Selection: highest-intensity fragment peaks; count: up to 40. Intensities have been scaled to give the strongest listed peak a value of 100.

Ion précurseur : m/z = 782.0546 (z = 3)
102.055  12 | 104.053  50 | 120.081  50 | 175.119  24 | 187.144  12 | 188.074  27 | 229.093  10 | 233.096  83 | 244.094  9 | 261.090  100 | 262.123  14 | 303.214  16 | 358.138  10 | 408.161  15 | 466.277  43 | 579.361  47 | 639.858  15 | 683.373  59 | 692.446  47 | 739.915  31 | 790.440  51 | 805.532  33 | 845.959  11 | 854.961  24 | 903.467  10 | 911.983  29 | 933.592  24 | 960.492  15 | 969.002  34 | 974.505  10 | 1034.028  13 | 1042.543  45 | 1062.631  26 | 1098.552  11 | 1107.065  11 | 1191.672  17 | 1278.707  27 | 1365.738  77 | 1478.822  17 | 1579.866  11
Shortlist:
* MEFNNETISSEEQLLLYKR (0.99)
Elemental formula: C102H162N26O35S; Theoretical neutral mass: 2343.1417 Da; Precursor mass error: +0.1 ppm; Protein match: Pyruvate dehydrogenase (Acetyl-transferring) (Celly_2922, F0RC75); Position in protein: 1-19; Species: Cellulophaga lytica
Ions assigned: b2 261.090, a2 233.096, y11 1365.738, y11 2+ 683.373, y13 2+ 790.440, imm. M 104.053, imm. F 120.081, y5 692.446, y4 579.361, y17 2+ 1042.543, y3 466.277, y16 2+ 969.002, y6 805.532, y12 2+ 739.915, y15 2+ 911.983, y10 1278.707, y8 1062.631, y7 933.592, y14 2+ 854.961, y1 175.119, y9 1191.672, y12 1478.822, y2 303.214, b3 408.161, y10 2+ 639.858, y16-NH3 2+ 960.492, y17-NH3 2+ 1034.028, imm. E 102.055, y18 2+ 1107.065, y14-H2O 2+ 845.959, y13 1579.866, y18-NH3 2+ 1098.552, y15-NH3 2+ 903.467, int. NN 229.093, int. NNE 358.138, int. NE 244.094

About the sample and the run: The study's record names Cellulophaga lytica and Pseudosulfitobacter pseudonitzschiae. Sample conditions: material: cells from agar colonies; medium: RMAR agar (1.2% agar). The proteins were cleaved with trypsin. Run on Orbitrap Exploris 480, fragmented with HCD.